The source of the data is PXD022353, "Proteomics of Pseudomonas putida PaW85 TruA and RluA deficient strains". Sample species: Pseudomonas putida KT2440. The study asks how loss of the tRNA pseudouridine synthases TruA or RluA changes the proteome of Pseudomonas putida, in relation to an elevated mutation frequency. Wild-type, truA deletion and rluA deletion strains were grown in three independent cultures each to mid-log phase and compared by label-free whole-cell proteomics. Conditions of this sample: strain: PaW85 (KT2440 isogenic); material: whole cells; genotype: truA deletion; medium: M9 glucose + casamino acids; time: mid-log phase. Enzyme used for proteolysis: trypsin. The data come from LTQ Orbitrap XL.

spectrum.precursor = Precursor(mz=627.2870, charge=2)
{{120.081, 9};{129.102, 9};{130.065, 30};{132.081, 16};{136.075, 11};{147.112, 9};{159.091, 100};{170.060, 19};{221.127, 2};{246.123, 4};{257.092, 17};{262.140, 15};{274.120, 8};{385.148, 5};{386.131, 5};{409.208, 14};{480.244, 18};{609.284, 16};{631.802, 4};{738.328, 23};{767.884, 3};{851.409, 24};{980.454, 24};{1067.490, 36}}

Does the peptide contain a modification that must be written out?
No, there is none to report.

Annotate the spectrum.
m/z 120.081: imm. F
m/z 129.102: y1-H2O
m/z 147.112: y1
m/z 159.091: imm. W
m/z 246.123: a2
m/z 262.140: y2
m/z 274.120: b2
m/z 385.148: b3-H2O
m/z 409.208: y3
m/z 480.244: y4
m/z 609.284: y5
m/z 738.328: y6
m/z 851.409: y7
m/z 980.454: y8
m/z 1067.490: y9

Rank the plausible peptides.
WSELEEAFDK (firm, 99%)